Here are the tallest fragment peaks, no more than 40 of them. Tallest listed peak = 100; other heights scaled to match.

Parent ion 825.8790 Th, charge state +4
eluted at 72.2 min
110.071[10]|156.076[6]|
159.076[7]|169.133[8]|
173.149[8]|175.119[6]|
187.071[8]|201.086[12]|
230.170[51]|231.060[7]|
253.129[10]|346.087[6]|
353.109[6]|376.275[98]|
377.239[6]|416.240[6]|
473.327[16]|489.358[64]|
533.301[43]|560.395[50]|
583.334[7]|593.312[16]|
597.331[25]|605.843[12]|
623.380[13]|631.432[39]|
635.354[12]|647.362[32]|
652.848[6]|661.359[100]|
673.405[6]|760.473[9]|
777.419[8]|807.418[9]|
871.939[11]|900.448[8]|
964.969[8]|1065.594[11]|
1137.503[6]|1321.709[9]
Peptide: (tmt)-FTDK(tmt)DQQPS(ph)GS(ph)EGEDDDAEAALK(tmt)
Reliability: probable
Chemical formula: C124[13C]12H215N30[15N]3O57P2
Mass error: +4.3 ppm
Share of listed intensity explained: 73%
Bonds covered: 10 of 22
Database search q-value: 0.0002
Protein match: THUMP domain-containing protein 1 (THUMPD1, Q9NXG2)
Residues the ladder does not order: T2-D3, K4-D5, P8-A18
Ion assignments: 376.275 y1 +K(tmt), 489.358 y2 +L, 560.395 y3 +A, 631.432 y4 +A, 760.473 y5 +E, 377.239 b1 +(tmt)-F, 593.312 b3 +TD, 1065.594 b5 +K(tmt)D, 533.301 b5^2+, 597.331 b6^2+ +Q, 1321.709 b7 +Q, 661.359 b7^2+, 652.848 b7-NH3^2+, 159.076 int(EG-CO), 187.071 int(EG), 201.086 int(AE), 231.060 int(DD), 346.087 int(DDD), 230.170 intact tag

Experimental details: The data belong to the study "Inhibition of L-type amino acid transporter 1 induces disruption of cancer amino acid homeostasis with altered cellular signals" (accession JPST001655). The sample material stems from Homo sapiens. Recorded for this sample: material: biliary tract cancer cells; strain: KKU-100; time: 15 min; extract: Fe(III)-IMAC phosphopeptide enrichment. Protease for the digest: trypsin. Instrument = Q Exactive.